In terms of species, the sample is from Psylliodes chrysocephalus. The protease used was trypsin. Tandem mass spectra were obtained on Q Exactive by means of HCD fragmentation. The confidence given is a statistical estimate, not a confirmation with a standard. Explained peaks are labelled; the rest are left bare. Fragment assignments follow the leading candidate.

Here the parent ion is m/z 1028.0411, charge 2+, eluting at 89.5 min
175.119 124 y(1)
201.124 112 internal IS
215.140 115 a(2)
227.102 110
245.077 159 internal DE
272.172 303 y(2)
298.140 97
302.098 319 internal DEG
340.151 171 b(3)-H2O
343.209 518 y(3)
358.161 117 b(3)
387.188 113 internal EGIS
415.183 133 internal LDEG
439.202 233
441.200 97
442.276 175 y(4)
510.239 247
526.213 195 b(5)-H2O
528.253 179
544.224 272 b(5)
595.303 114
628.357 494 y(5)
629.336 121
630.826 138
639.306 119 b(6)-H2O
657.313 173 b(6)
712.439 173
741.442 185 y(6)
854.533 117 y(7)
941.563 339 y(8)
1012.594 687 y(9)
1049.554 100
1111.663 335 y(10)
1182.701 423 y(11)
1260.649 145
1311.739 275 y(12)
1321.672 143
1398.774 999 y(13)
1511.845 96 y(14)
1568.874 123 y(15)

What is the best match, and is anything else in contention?
ELDEGISEAVASLIWVAPR (prob. 99%)

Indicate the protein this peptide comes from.
IST1 homolog (PSYICH_LOCUS7386, A0A9P0GAC5), residues 91 to 109.

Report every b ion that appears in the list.
b3, b5 and b6.

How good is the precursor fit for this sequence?
The calculated m/z equals 1028.0415; accordingly, the error equals -0.4 ppm.

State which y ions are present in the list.
y1, y2, y3, y4, y5, y6, y7, y8, y9, y10, y11, y12, y13, y14 and y15.